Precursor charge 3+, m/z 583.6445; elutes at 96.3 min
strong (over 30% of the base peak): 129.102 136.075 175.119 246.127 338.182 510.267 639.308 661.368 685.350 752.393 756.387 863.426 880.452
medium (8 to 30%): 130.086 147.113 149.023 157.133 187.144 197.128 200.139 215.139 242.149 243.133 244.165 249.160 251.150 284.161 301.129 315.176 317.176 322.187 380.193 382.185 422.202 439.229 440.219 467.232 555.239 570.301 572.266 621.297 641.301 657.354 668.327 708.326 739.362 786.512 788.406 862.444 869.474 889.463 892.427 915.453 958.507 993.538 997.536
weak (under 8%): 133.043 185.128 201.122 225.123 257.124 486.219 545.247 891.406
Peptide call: AKEENIALQLEATYR
How sure: very strong
Other possibilities: none found
Calculated mass: 1747.9105 Da
Error: +0.7 ppm
Matched intensity: 61%
Cleavages seen: 11 of 14
Protein: ATP synthase subunit b (G4VJX8)
Position in protein: 210-224
Species: Schistosoma mansoni
Residues the ladder does not order: A1-K2, E3-N5
Marked peaks:
| m/z | ion |
|---|---|
| 639.31 | y5 |
| 752.39 | y6 |
| 510.27 | y4 |
| 175.12 | y1 |
| 136.08 | imm(Y) |
| 338.18 | y2 |
| 880.45 | y7 |
| 756.39 | b7 |
| 863.43 | y7-17 |
| 685.35 | b6 |
| 657.35 | a6 |
| 215.14 | int(LE-28) |
| 572.27 | b5 |
| 862.44 | y7-18 |
| 439.23 | y3 |
| 621.30 | y5-18 |
| 993.54 | y8 |
| 555.24 | b5-17 |
| 739.36 | b7-17 |
| 869.47 | b8 |
| 200.14 | b2 |
| 668.33 | b6-17 |
| 242.15 | int(LQ) |
| 157.13 | int(IA-28) |
| 422.20 | y3-17 |
| 243.13 | int(LE) |
| 997.54 | b9 |
| 486.22 | int(EENI) |
| 225.12 | int(LE-18) |
| 185.13 | int(IA) |

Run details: Sample: Schistosoma mansoni. Digestion: trypsin.